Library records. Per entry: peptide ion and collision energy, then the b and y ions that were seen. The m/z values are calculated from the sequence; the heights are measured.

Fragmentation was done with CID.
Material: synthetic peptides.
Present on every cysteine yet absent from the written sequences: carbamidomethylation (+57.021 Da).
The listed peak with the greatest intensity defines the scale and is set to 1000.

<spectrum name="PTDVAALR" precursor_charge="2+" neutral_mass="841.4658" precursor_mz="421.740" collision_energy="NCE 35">
<peak_mz>175.119 199.108 265.176 288.203 314.135 322.690 359.240 373.214 413.203 430.277 484.240 529.346 555.277 644.373 668.361 745.420</peak_mz>
<height>1000 260 50 100 230 60 190 40 880 500 90 330 70 970 50 370</height>
<ion>"y1" "b2" "y5^2" "y2" "b3" "y6^2" "y3" "y7^2" "b4" "y4" "b5" "y5" "b6" "y6" "b7" "y7"</ion>
</spectrum>

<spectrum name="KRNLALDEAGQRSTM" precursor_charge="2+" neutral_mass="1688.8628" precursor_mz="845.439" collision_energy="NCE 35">
<peak_mz>285.203 399.246 534.793 583.367 589.777 676.873 679.319 696.452 703.341 720.389 750.356 770.913 781.391 811.478 879.399 940.521 994.426 1011.558 1068.580 1107.510 1178.547 1196.638 1291.631 1405.674</peak_mz>
<height>20 10 10 40 20 100 90 60 10 70 270 80 360 1000 940 170 100 30 20 40 50 30 40 80</height>
<ion>"b2" "b3" "b10^2" "b5" "y11^2" "b12^2" "y6" "b6" "y13^2" "b13^2" "y7" "b14^2" "y14^2" "b7" "y8" "b8" "y9" "b9" "b10" "y10" "y11" "b11" "y12" "y13"</ion>
</spectrum>

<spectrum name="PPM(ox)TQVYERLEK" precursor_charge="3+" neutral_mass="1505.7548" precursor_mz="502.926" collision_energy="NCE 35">
<peak_mz>273.174 419.227 468.761 545.341 559.769 571.254 583.314 616.311 656.832 670.323 674.383 680.832 705.358 837.446</peak_mz>
<height>57 114 29 57 86 143 86 86 114 171 200 1000 857 171</height>
<ion>"y4^2" "y6^2" "y7^2" "y4" "b9^2" "b5" "y9^2" "b10^2" "y10^2" "b6" "y5" "b11^2" "y11^2" "y6"</ion>
</spectrum>

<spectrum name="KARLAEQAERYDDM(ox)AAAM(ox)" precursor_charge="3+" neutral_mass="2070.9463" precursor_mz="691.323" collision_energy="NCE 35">
<peak_mz>237.090 308.127 379.165 526.200 577.325 641.227 658.857 669.404 716.371 773.884 847.402 882.920 918.439 919.317 953.957</peak_mz>
<height>70 20 10 10 10 10 30 60 80 80 70 240 820 310 1000</height>
<ion>"y2" "y3" "y4" "y5" "b10^2" "y6" "b11^2" "b6" "b12^2" "b13^2" "b14^2" "b15^2" "b16^2" "y8" "b17^2"</ion>
</spectrum>